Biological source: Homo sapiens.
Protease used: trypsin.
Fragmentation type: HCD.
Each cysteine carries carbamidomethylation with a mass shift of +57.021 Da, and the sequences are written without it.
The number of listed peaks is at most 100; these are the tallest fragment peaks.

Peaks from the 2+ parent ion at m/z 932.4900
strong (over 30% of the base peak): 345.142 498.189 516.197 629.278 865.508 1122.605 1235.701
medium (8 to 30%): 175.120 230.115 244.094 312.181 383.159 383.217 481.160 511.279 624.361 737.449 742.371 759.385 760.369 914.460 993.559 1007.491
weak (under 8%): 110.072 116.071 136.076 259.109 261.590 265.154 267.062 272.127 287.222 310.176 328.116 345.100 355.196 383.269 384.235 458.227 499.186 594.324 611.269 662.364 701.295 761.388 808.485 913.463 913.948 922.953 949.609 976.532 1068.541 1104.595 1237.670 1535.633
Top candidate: (ac)-ETQDLIEQGALLQAHR [high, 99%]
Mass error: +9.0 ppm
Explained intensity: 78%
Organism: Homo sapiens
Annotated peaks: 175.120 is y1, 312.181 is y2, 383.217 is y3, 511.279 is y4, 624.361 is y5, 737.449 is y6, 808.485 is y7, 865.508 is y8, 993.559 is y9, 1122.605 is y10, 1235.701 is y11, 516.197 is b4, 629.278 is b5, 742.371 is b6, 976.532 is y9-NH3, 1104.595 is y10-H2O, 383.159 is b3-H2O, 498.189 is b4-H2O, 611.269 is b5-H2O, 230.115 is internal TQ, 244.094 is internal QD, 345.142 is internal TQD, 458.227 is internal TQDL, 110.072 is H immonium